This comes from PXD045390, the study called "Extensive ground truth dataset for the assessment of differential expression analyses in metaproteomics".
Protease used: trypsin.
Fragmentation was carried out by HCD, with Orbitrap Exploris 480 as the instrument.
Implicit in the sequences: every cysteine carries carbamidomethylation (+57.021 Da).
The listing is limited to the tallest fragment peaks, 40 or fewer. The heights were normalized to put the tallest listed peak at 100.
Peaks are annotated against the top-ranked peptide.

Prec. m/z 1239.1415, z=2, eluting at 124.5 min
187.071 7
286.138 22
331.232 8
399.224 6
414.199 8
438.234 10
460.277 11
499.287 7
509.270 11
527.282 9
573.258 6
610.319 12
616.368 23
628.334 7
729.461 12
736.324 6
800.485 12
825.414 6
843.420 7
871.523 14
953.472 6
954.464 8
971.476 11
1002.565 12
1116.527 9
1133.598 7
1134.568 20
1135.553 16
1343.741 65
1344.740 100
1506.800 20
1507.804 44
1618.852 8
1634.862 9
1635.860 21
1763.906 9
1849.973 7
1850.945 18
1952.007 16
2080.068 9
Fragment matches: 331.232 [y3], 460.277 [y4], 616.368 [y6], 729.461 [y7], 800.485 [y8], 871.523 [y9], 1002.565 [y10], 1133.598 [y11], 1343.741 [y13], 1506.800 [y14], 1634.862 [y15], 1849.973 [y17], 187.071 [b2], 286.138 [b3], 399.224 [b4], 527.282 [b6], 628.334 [b7], 843.420 [b9], 971.476 [b10], 438.234 [b5-H2O], 509.270 [b6-H2O], 610.319 [b7-H2O], 825.414 [b9-H2O], 953.472 [b10-H2O], 954.464 [b10-NH3], 1116.527 [b11-H2O], 499.287 [a6], 1344.740 [y13 M+1]
ID: EGVIGATSQQYPLMMAALGVEAIK
How sure: 0.99
Modified residues: none; Calculated monoisotopic mass: 2476.2706 Da; Intensity explained: 71%; Precursor neutral mass: 2476.268 Da; Order taken from the database: E1-G2, G5-A6, S8-Q9, P12-L13, G19-V20, A22-K24